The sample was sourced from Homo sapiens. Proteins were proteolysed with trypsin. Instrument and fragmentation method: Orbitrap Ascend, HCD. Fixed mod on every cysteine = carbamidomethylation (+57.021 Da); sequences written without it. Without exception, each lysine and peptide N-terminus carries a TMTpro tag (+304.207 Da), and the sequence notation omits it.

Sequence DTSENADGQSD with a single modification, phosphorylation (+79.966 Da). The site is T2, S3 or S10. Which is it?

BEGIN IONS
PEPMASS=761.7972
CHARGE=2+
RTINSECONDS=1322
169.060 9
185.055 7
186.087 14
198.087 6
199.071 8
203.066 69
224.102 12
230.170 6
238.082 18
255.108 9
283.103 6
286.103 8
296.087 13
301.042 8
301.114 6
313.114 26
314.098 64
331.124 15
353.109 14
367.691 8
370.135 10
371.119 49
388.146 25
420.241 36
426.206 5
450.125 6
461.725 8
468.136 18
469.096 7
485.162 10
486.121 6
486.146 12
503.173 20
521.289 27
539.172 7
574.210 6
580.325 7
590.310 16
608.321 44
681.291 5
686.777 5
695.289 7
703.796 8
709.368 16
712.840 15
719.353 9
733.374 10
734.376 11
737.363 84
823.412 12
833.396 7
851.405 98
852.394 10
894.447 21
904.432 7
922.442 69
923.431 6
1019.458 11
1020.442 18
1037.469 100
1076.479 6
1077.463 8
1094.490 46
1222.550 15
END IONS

Site assignment: S10 (DTSENADGQS(ph)D). With the modification on S10 there is a fit to b(4) at 737.363, b(5) at 851.405 and b(7) at 1037.469; with it on S3 there is not. There is a fit between b(4) at 737.363, b(5) at 851.405 and b(7) at 1037.469 and S10, and none between b(4) at 737.363, b(5) at 851.405 and b(7) at 1037.469 and T2.

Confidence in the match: 0.99
Identified fragments: 186.087 NA internal; 203.066 y(2)-H3PO4; 301.042 y(2); 301.114 NAD internal; 331.124 y(3)-H3PO4; 388.146 y(4)-H3PO4; 420.241 b(1); 469.096 y(4)-NH3; 486.121 y(4); 503.173 y(5)-H3PO4; 521.289 b(2); 574.210 y(6)-H3PO4; 580.325 a(3); 590.310 b(3)-H2O; 608.321 b(3); 709.368 a(4); 719.353 b(4)-H2O; 737.363 b(4); 823.412 a(5); 833.396 b(5)-H2O; 851.405 b(5); 894.447 a(6); 904.432 b(6)-H2O; 922.442 b(6); 1019.458 b(7)-H2O; 1020.442 b(7)-NH3; 1037.469 b(7); 1076.479 b(8)-H2O; 1077.463 b(8)-NH3; 1094.490 b(8); 1222.550 b(9)